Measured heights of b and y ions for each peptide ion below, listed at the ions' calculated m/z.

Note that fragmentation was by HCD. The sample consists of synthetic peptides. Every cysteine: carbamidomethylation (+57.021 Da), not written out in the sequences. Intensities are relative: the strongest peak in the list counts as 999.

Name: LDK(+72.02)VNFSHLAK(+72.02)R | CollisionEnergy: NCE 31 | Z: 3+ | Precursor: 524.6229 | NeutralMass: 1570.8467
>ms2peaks
175.119 <999> y1+
229.118 <109> b2+
321.676 <9> b5++
348.711 <17> y5++
375.235 <16> y2+
429.234 <28> b3+
438.727 <21> b7++
446.272 <97> y3+
465.761 <32> y7++
522.783 <54> y8++
559.356 <64> y4+
572.317 <52> y9++
642.346 <13> b5+
672.375 <59> y10++
696.415 <101> y5+
699.375 <11> b11++
729.889 <91> y11++
783.447 <29> y6+
789.414 <16> b6+
876.446 <48> b7+
930.516 <14> y7+
1013.505 <6> b8+
1044.558 <59> y8+
1143.627 <17> y9+
//

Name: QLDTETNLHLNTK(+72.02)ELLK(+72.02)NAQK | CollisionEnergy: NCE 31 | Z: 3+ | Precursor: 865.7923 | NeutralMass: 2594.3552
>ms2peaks
147.113 <750> y1+
242.150 <999> b2+
275.171 <327> y2+
346.208 <182> y3+
357.177 <286> b3+
387.229 <203> y6++
460.251 <845> y4+
587.267 <74> b5+
608.351 <145> y9++
660.367 <859> y5+
773.452 <490> y6+
840.968 <154> y13++
886.536 <446> y7+
897.510 <434> y14++
968.505 <124> b16++
1005.055 <212> y16++
1015.578 <513> y8+
1177.614 <517> y19++
1215.694 <358> y9+
1234.156 <176> y20++
1279.628 <53> b11+
1316.742 <34> y10+
1430.785 <107> y11+
1543.869 <129> y12+
//

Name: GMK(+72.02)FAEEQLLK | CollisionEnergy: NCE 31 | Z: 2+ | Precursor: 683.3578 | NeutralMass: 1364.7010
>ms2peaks
147.113 <337> y1+
189.069 <266> b2+
260.197 <160> y2+
373.281 <148> y3+
389.185 <999> b3+
501.340 <241> y4+
536.254 <38> b4+
553.763 <8> b9++
589.327 <162> y9++
607.291 <50> b5+
630.382 <147> y5+
736.333 <9> b6+
759.425 <154> y6+
830.462 <626> y7+
977.530 <932> y8+
993.435 <37> b8+
1106.519 <32> b9+
1177.646 <173> y9+
//

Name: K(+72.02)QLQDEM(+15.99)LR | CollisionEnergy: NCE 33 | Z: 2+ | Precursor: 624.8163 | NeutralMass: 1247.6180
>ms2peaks
175.119 <318> y1+
288.203 <69> y2+
329.182 <701> b2+
435.238 <53> y3+
442.266 <200> b3+
564.281 <169> y4+
570.325 <17> b4+
679.308 <256> y5+
807.367 <369> y6+
814.394 <15> b6+
920.451 <999> y7+
1048.509 <155> y8+
//

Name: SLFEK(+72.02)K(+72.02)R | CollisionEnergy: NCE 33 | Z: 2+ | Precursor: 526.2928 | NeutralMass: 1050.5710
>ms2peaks
175.119 <123> y1+
201.123 <193> b2+
348.192 <29> b3+
352.701 <7> y4++
375.235 <115> y2+
426.235 <156> y5++
477.234 <31> b4+
482.777 <10> y6++
575.351 <390> y3+
677.350 <8> b5+
704.394 <548> y4+
851.462 <999> y5+
964.546 <13> y6+
//

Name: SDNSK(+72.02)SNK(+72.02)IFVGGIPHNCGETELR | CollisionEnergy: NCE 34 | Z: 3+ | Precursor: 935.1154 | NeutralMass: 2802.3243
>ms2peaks
175.119 <999> y1+
203.066 <335> b2+
288.203 <801> y2+
317.109 <381> b3+
404.141 <588> b4+
518.293 <349> y4+
604.257 <188> b5+
704.357 <337> y6+
805.332 <107> b7+
1005.448 <355> b8+
1382.648 <125> y12+
1439.670 <293> y13+
//

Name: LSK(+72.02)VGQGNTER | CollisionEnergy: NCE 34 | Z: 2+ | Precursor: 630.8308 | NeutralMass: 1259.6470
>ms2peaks
175.119 <84> y1+
201.123 <33> b2+
304.162 <14> y2+
343.198 <3> b6++
401.239 <128> b3+
405.209 <24> y3+
500.308 <20> b4+
519.252 <24> y4+
530.773 <23> y9++
574.289 <5> y10++
576.274 <159> y5+
685.388 <3> b6+
704.332 <83> y6+
761.354 <999> y7+
860.422 <596> y8+
1060.538 <111> y9+
1147.570 <72> y10+
//

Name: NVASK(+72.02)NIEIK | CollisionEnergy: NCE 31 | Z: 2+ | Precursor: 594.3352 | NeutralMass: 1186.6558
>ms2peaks
147.113 <314> y1+
214.119 <678> b2+
260.197 <260> y2+
285.156 <144> b3+
372.188 <90> b4+
389.239 <137> y3+
452.261 <45> y7++
487.779 <82> y8++
502.324 <51> y4+
521.282 <14> b9++
537.314 <10> y9++
572.304 <21> b5+
616.366 <118> y5+
686.347 <10> b6+
799.431 <12> b7+
816.483 <84> y6+
903.515 <419> y7+
928.473 <16> b8+
974.552 <999> y8+
1041.557 <8> b9+
1073.620 <3> y9+
//

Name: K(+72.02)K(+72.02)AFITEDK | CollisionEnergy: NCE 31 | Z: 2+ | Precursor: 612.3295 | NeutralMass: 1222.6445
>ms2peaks
147.113 <479> y1+
262.140 <663> y2+
391.182 <99> y3+
401.239 <432> b2+
417.242 <27> b6++
472.277 <423> b3+
492.230 <404> y4+
512.271 <80> y8++
539.277 <123> b8++
605.314 <379> y5+
619.345 <304> b4+
732.429 <9> b5+
752.383 <233> y6+
823.420 <999> y7+
962.519 <20> b7+
1023.536 <260> y8+
1077.546 <78> b8+
//

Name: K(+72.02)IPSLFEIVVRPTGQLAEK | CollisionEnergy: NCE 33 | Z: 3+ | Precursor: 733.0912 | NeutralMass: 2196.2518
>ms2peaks
147.113 <123> y1+
276.155 <73> y2+
314.207 <153> b2+
347.193 <97> y3+
460.277 <32> y4+
655.893 <46> y12++
720.414 <82> y13++
793.949 <109> y14++
843.457 <122> y8+
850.491 <125> y15++
869.499 <46> b15++
894.007 <127> y16++
942.533 <999> y17++
999.558 <68> y9+
1000.571 <35> b8+
1098.627 <89> y10+
1099.640 <43> b9+
1197.695 <154> y11+
1198.708 <67> b10+
1310.779 <95> y12+
1439.822 <115> y13+
1586.890 <63> y14+
1609.931 <37> b14+
//

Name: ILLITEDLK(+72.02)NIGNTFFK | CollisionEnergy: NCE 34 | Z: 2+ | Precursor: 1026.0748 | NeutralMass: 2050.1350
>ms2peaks
147.113 <71> y1+
227.175 <999> b2+
294.181 <126> y2+
340.259 <429> b3+
441.250 <86> y3+
453.344 <46> b4+
542.297 <79> y4+
554.391 <25> b5+
656.340 <85> y5+
713.362 <400> y6+
798.461 <47> b7+
826.446 <140> y7+
940.489 <259> y8+
1140.605 <230> y9+
1253.689 <133> y10+
1368.716 <146> y11+
1497.758 <91> y12+
1598.806 <232> y13+
1711.890 <78> y14+
//

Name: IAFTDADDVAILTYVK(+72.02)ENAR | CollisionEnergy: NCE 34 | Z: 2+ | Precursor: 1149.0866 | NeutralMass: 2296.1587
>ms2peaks
175.119 <239> y1+
185.128 <250> b2+
332.197 <107> b3+
360.199 <218> y3+
489.242 <144> y4+
548.271 <121> b5+
689.358 <297> y5+
788.426 <277> y6+
849.362 <116> b8+
951.489 <372> y7+
1019.468 <94> b10+
1052.537 <729> y8+
1165.621 <999> y9+
1278.705 <635> y10+
1349.742 <972> y11+
1448.811 <260> y12+
1563.838 <219> y13+
1678.865 <215> y14+
1749.902 <91> y15+
//

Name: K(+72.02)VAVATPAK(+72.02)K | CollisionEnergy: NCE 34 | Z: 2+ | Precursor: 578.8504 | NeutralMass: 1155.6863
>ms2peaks
147.113 <50> y1+
300.192 <381> b2+
347.229 <199> y2+
370.221 <21> b7++
371.229 <462> b3+
418.266 <46> y3+
470.297 <22> b4+
515.319 <837> y4+
541.334 <10> b5+
616.366 <213> y5+
642.382 <14> b6+
687.404 <351> y6+
786.472 <250> y7+
810.472 <7> b8+
857.509 <999> y8+
956.578 <130> y9+
//

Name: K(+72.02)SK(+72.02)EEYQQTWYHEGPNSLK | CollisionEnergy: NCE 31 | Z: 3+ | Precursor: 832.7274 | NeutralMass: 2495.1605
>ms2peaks
147.113 <886> y1+
260.197 <278> y2+
288.155 <999> b2+
309.161 <30> b4++
347.229 <95> y3+
441.227 <318> y8++
455.214 <217> b6++
488.271 <656> b3+
519.243 <44> b7++
522.759 <156> y9++
558.325 <115> y5+
615.346 <672> y6+
615.799 <70> y10++
617.314 <489> b4+
666.323 <202> y11++
730.352 <356> y12++
744.389 <492> y7+
746.357 <359> b5+
808.367 <17> b11++
875.913 <625> y14++
881.448 <947> y8+
909.420 <88> b6+
940.434 <731> y15++
1004.955 <805> y16++
1037.479 <289> b7+
1044.511 <904> y9+
1105.013 <410> y17++
1148.529 <356> y18++
1230.590 <541> y10+
1331.638 <323> y11+
1459.696 <185> y12+
1587.755 <206> y13+
1750.818 <26> y14+
1881.829 <20> b13+
//